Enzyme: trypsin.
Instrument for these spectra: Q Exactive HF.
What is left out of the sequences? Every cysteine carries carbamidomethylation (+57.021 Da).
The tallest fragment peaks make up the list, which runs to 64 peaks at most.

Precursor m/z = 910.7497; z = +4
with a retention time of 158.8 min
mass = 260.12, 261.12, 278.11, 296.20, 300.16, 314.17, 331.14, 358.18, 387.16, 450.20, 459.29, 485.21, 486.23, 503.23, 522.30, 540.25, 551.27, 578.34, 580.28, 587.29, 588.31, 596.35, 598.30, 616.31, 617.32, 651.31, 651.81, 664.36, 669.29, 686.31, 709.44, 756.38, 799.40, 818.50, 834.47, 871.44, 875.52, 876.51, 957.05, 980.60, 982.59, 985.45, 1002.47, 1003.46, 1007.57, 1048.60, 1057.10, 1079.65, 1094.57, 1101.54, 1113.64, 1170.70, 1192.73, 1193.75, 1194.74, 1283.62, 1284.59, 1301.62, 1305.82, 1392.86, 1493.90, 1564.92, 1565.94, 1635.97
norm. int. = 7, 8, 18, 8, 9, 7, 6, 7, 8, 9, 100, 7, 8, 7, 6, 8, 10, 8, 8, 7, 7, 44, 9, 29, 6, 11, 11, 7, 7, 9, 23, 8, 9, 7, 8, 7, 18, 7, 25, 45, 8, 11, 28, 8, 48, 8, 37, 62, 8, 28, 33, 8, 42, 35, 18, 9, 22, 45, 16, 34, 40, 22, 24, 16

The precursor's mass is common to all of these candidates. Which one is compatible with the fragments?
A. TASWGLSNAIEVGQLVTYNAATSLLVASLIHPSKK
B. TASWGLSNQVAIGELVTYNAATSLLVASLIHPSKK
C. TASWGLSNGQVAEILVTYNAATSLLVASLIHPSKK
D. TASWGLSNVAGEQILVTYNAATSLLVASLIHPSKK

Answer C: TASWGLSNGQVAEILVTYNAATSLLVASLIHPSKK.

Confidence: 99%
Peak labels: y4 (459.29) | y5 (596.35) | y6 (709.44) | y9 (980.60) | y10 (1079.65) | y11 (1192.73) | y12 (1305.82) | y13 (1392.86) | y14 (1493.90) | y15 (1564.92) | y16 (1635.97) | y16(2+) (818.50) | y17(2+) (875.52) | y18(2+) (957.05) | y19(2+) (1007.57) | y20(2+) (1057.10) | y21(2+) (1113.64) | b3 (260.12) | b5 (503.23) | b6 (616.31) | b10 (1002.47) | b11 (1101.54) | b13 (1301.62) | y5-H2O (578.34) | y20-NH3(2+) (1048.60) | b5-H2O (485.21) | b6-H2O (598.30) | b10-NH3 (985.45) | b13-H2O (1283.62) | b13-NH3 (1284.59) | a6 (588.31) | internal YN (278.11) | internal VAE (300.16) | internal AEI (314.17) | internal SWG (331.14) | internal NAAT (358.18) | internal SNGQ (387.16) | internal TYNA (450.20) | y15 13C (1565.94)